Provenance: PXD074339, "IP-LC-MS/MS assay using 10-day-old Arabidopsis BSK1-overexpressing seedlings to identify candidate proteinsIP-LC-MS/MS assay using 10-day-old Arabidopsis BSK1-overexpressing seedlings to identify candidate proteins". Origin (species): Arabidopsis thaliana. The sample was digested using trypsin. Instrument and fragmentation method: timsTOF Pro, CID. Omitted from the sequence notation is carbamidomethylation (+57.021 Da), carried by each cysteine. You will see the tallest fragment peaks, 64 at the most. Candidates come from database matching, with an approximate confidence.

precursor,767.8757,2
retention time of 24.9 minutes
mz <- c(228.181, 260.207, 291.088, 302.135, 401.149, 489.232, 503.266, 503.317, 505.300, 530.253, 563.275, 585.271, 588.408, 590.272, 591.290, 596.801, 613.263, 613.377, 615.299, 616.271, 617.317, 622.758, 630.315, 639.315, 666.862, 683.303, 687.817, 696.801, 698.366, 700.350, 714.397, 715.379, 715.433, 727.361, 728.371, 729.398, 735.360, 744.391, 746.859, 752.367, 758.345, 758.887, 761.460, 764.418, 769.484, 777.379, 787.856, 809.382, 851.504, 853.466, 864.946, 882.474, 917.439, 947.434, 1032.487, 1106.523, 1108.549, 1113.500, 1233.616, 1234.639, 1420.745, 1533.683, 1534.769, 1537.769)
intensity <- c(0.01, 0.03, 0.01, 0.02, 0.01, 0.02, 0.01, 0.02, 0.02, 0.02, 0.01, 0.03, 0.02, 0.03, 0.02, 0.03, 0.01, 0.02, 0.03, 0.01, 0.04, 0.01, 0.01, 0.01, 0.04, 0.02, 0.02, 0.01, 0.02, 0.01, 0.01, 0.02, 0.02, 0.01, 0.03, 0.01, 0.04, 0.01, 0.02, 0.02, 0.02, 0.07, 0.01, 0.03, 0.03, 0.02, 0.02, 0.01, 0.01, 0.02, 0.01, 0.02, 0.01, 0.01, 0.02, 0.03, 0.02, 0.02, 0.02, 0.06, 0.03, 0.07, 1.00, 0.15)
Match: DSVKCEVVDGGELK (90%)
Modifications: only the fixed ones
Chemical formula: C63H107N17O25S
Cleavages seen: 5 of 13
Residues whose order the peaks leave open: D1-S2, K4-C5, E6-V8, G10-K14
Matched peaks:
302.135,b3
590.272,b5
617.317,y11 2+
666.862,y12 2+
700.350,y7-NH3
758.887,parent-H2O 2+
917.439,b8
1032.487,b9
1233.616,y11